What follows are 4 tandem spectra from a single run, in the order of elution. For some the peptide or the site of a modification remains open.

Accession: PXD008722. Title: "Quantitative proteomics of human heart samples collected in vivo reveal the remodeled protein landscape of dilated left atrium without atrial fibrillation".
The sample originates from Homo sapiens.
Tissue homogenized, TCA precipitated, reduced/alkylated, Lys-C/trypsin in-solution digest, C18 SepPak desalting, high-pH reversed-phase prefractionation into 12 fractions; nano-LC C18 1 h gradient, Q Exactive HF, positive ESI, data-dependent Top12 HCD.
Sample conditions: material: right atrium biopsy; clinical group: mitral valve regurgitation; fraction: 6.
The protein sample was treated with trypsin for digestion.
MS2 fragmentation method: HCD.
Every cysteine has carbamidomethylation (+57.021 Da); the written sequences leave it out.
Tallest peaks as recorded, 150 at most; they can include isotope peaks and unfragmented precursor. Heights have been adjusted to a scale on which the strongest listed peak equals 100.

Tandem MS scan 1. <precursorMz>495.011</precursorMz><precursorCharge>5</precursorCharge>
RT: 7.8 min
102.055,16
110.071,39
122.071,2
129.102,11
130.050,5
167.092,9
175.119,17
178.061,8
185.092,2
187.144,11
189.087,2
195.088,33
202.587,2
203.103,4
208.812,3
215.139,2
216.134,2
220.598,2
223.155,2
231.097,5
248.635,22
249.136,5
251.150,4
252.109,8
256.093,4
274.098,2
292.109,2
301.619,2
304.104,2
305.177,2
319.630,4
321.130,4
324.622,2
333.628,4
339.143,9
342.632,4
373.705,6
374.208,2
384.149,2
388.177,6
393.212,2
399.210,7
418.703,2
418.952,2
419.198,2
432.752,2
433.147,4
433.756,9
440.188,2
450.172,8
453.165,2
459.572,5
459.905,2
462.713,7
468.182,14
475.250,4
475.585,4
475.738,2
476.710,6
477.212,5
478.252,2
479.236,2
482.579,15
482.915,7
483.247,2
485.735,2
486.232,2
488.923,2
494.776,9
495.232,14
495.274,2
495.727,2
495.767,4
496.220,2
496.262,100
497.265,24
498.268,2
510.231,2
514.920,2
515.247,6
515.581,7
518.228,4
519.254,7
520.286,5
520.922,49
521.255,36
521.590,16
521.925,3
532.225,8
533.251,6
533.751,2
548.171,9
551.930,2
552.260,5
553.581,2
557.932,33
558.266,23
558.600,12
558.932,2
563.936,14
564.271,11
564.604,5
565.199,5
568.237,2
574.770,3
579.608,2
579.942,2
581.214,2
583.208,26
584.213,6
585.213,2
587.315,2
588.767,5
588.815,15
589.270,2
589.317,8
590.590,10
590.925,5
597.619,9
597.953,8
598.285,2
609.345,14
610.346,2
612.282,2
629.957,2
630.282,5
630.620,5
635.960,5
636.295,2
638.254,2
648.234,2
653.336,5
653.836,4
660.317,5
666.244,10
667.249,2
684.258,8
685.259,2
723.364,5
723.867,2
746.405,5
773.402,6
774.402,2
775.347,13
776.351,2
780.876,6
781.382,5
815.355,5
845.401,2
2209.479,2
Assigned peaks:
ion	m/z
imm(E)	102.055
imm(H)	110.071
a2	167.092
y1	175.119
internal PS	185.092
b2	195.088
internal TE-CO	203.103
internal HL-CO	223.155
internal TE	231.097
y4++	248.635
y4++ M+1	249.136
internal HL	251.150
b3	252.109
b6++	292.109
y5++	305.177
b4-H2O	321.130
b7-H2O++	333.628
b4	339.143
b7++	342.632
y6++	373.705
y6++ M+1	374.208
y3	399.210
a5	440.188
b5-H2O	450.172
y11+++	459.572
y11+++ M+1	459.905
b5	468.182
y4-H2O	478.252
y4-NH3	479.236
y8++	520.286
b10++	548.171
y13+++	553.581
b6-H2O	565.199
b6	583.208
b6 M+1	584.213
b6 M+2	585.213
y9++	588.815
y9++ M+1	589.317
y5	609.345
y5 M+1	610.346
y15+++	630.282
y15+++ M+1	630.620
y10++	653.336
y10++ M+1	653.836
b7-H2O	666.244
b7-H2O M+1	667.249
b7	684.258
b7 M+1	685.259
y12-H3PO4++	723.364
y12-H3PO4++ M+1	723.867
y6	746.405
y13-H3PO4++	780.876
y13-H3PO4++ M+1	781.382
y14-H3PO4++	845.401
First choice: GHGSEDTEDS(ph)AEHRHHLPSHR (95%)

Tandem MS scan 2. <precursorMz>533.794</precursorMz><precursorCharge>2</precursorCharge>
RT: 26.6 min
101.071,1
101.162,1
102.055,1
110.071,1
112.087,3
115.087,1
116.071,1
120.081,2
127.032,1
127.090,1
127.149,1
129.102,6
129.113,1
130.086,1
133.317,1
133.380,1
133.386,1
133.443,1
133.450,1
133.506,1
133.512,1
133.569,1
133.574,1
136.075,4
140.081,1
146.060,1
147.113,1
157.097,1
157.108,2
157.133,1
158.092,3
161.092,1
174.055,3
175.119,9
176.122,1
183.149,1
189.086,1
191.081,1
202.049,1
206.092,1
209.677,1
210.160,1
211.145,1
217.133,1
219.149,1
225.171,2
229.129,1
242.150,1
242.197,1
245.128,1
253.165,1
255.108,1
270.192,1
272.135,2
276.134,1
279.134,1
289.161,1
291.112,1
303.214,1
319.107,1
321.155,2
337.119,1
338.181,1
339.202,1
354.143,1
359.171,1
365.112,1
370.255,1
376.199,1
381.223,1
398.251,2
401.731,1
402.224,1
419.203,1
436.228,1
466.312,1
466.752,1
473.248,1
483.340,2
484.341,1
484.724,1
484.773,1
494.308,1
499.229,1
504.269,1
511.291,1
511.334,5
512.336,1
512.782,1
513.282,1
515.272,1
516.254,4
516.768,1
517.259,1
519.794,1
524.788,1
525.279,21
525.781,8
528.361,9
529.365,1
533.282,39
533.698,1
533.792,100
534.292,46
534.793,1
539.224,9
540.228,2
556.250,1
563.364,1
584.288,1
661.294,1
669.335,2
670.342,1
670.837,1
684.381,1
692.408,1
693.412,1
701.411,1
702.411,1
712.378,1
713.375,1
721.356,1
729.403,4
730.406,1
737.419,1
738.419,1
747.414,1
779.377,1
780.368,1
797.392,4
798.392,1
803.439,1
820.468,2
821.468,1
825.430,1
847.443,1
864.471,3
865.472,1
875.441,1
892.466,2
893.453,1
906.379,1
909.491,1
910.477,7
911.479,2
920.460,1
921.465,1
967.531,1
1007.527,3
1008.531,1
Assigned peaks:
ion	m/z
imm(Q)	101.071
imm(R-NH3)	112.087
a1	129.113
imm(Y)	136.075
y1-H2O	157.108
y1-NH3	158.092
y1	175.119
y1 M+1	176.122
internal LQ	242.150
a2	242.197
b2-NH3	253.165
b2	270.192
y2-NH3	321.155
y2	338.181
a3	370.255
b3-NH3	381.223
b3	398.251
a4	483.340
a4 M+1	484.341
b4-NH3	494.308
b4	511.334
b4 M+1	512.336
p-H2O++	524.788
p-NH3++	525.279
p-NH3++ M+1	525.781
p++	533.792
p++ M+1	534.292
p++ M+2	534.793
y3-NH3	539.224
y3-NH3 M+1	540.228
y3	556.250
y4	669.335
y4 M+1	670.342
a5	701.411
a5 M+1	702.411
b5-NH3	712.378
b5	729.403
b5 M+1	730.406
y5-NH3	780.368
y5	797.392
y5 M+1	798.392
a6	864.471
a6 M+1	865.472
b6-NH3	875.441
b6	892.466
y6-NH3	893.453
y6	910.477
y6 M+1	911.479
First choice: RLQIW(diox)YR (90%)

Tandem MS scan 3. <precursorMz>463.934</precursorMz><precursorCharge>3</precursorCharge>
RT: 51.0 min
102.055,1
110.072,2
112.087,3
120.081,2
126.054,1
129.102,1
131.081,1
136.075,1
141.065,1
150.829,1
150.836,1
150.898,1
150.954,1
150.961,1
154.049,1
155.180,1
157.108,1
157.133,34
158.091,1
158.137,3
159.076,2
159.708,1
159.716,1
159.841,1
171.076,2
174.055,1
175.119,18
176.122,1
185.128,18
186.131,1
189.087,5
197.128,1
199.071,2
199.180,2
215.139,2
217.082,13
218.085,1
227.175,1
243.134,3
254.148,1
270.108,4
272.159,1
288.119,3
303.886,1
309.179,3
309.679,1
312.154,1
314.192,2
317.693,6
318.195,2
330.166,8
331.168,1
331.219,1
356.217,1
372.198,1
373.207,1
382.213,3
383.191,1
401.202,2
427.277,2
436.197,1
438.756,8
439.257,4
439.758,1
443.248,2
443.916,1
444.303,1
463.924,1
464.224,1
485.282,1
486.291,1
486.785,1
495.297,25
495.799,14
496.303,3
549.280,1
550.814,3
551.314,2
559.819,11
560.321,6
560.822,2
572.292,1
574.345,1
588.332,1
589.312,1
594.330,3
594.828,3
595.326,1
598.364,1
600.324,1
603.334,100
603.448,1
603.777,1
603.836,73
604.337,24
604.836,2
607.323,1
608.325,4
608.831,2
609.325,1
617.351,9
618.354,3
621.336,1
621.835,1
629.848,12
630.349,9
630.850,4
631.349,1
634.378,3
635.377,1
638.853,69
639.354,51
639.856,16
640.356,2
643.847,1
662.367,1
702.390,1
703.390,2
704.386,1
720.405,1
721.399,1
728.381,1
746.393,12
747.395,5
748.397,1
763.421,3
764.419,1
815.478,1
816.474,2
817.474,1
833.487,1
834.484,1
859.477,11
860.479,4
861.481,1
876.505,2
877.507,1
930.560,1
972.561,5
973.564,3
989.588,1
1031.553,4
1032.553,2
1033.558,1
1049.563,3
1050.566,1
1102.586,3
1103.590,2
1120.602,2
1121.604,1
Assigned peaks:
ion	m/z
imm(E)	102.055
imm(R-NH3)	112.087
internal AS-CO	131.081
internal AS-H2O	141.065
y1-H2O	157.108
a2	157.133
y1-NH3	158.091
a2 M+1	158.137
internal AS	159.076
y1	175.119
y1 M+1	176.122
b2	185.128
b2 M+1	186.131
internal SE-CO	189.087
internal SE-H2O	199.071
internal LL-CO	199.180
internal EL-CO	215.139
internal SE	217.082
internal SE M+1	218.085
internal LL	227.175
internal EL	243.134
b3-H2O	254.148
internal ASE-H2O	270.108
b3	272.159
internal ASE	288.119
y4-NH3++	309.179
y4-NH3++ M+1	309.679
internal SEL-H2O	312.154
y2-NH3	314.192
y4++	317.693
y4++ M+1	318.195
internal SEL	330.166
internal SEL M+1	331.168
y2	331.219
internal ELL	356.217
y5-H2O++	373.207
y5++	382.213
b4-H2O	383.191
b4	401.202
y3-NH3	427.277
y6++	438.756
y6++ M+1	439.257
y6++ M+2	439.758
internal SELL	443.248
y3	444.303
y7-H2O++	486.291
y7-NH3++	486.785
y7++	495.297
y7++ M+1	495.799
y7++ M+2	496.303
y8-H2O++	550.814
y8-H2O++ M+1	551.314
y8++	559.819
y8++ M+1	560.321
y8++ M+2	560.822
internal EW(kyn)IR	589.312
y9-H2O++	594.330
y9-H2O++ M+1	594.828
y9-H2O++ M+2	595.326
y9++	603.334
y9++ M+1	603.836
y9++ M+2	604.337
y9++ M+3	604.836
y4-NH3	617.351
y4-NH3 M+1	618.354
y10-H2O++	629.848
y10-H2O++ M+1	630.349
y10-H2O++ M+2	630.850
y10-H2O++ M+3	631.349
y4	634.378
y4 M+1	635.377
y10++	638.853
y10++ M+1	639.354
y10++ M+2	639.856
y10++ M+3	640.356
y5-NH3	746.393
y5-NH3 M+1	747.395
y5-NH3 M+2	748.397
y5	763.421
y5 M+1	764.419
y6-NH3	859.477
y6-NH3 M+1	860.479
y6-NH3 M+2	861.481
y6	876.505
y6 M+1	877.507
y7-NH3	972.561
y7-NH3 M+1	973.564
y7	989.588
First choice: LASELLEW(kyn)IRR (90%)

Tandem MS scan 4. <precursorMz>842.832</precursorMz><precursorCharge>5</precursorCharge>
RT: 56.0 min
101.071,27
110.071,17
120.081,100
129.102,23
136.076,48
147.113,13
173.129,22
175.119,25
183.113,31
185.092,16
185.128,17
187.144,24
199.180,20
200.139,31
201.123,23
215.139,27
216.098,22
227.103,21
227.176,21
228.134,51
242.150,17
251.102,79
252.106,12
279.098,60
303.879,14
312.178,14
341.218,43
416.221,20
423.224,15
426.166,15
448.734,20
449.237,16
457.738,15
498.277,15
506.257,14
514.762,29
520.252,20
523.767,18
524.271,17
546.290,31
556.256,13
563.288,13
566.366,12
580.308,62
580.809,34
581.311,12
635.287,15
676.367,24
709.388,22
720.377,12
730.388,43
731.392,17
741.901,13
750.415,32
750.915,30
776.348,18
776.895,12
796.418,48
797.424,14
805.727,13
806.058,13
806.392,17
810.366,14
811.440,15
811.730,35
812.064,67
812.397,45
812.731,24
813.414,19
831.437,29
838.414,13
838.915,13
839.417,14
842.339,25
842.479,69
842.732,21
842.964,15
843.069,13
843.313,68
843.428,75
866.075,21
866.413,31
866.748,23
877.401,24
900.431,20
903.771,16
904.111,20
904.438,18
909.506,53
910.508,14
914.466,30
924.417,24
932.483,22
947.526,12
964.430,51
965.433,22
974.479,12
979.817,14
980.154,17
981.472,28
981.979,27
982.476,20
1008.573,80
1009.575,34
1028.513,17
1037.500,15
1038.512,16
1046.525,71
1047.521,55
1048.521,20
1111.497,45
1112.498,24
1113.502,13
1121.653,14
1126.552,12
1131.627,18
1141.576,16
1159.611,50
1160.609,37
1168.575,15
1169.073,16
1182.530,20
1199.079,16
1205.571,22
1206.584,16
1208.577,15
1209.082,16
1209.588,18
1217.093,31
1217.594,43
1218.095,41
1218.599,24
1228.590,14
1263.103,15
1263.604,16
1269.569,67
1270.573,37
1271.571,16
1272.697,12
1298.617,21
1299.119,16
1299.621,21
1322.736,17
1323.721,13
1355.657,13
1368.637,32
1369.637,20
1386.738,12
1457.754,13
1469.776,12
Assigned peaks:
ion	m/z
imm(Q)	101.071
imm(H)	110.071
imm(F)	120.081
internal LS-CO	173.129
y1	175.119
internal LS-H2O	183.113
internal SP	185.092
internal LA	185.128
internal LT-CO	187.144
internal LI-CO	199.180
internal NL-CO	200.139
internal LS	201.123
internal LT	215.139
internal TN	216.098
internal LI	227.176
internal NL	228.134
y2	312.178
internal NLI	341.218
b7++	416.221
b8-H2O++	457.738
y4	498.277
b9-H2O++	514.762
b4	520.252
b9++	523.767
b9++ M+1	524.271
y9++	556.256
b10++	580.308
b10++ M+1	580.809
y5-CH4SO	581.311
y11++	635.287
b6	730.388
b6 M+1	731.392
b13-NH3++	741.901
b13++	750.415
b13++ M+1	750.915
y6	776.348
b7	831.437
y24+++	866.075
y24+++ M+1	866.413
y24+++ M+2	866.748
y7	877.401
y8-CH4SO	900.431
y25+++	903.771
y25+++ M+1	904.111
y25+++ M+2	904.438
b8	932.483
y8	964.430
y8 M+1	965.433
b9-H2O	1028.513
b9	1046.525
b9 M+1	1047.521
b9 M+2	1048.521
y9	1111.497
y9 M+1	1112.498
y9 M+2	1113.502
b10	1159.611
b10 M+1	1160.609
y10	1182.530
y11-CH4SO	1205.571
y11-CH4SO M+1	1206.584
y23++	1263.103
y23++ M+1	1263.604
y11	1269.569
y11 M+1	1270.573
y11 M+2	1271.571
b11	1272.697
y24++	1298.617
y24++ M+1	1299.119
y24++ M+2	1299.621
y12	1368.637
y12 M+1	1369.637
b12	1386.738
First choice: ERFSPLTTNLINLLAEN(deam)GRLSNTQGVVSAFSTMM(ox)SVHR with an M+2 precursor (70%); ERFSPLTTNLINLLAENGRLSN(deam)TQGVVSAFSTMM(ox)SVHR with an M+2 precursor (15%)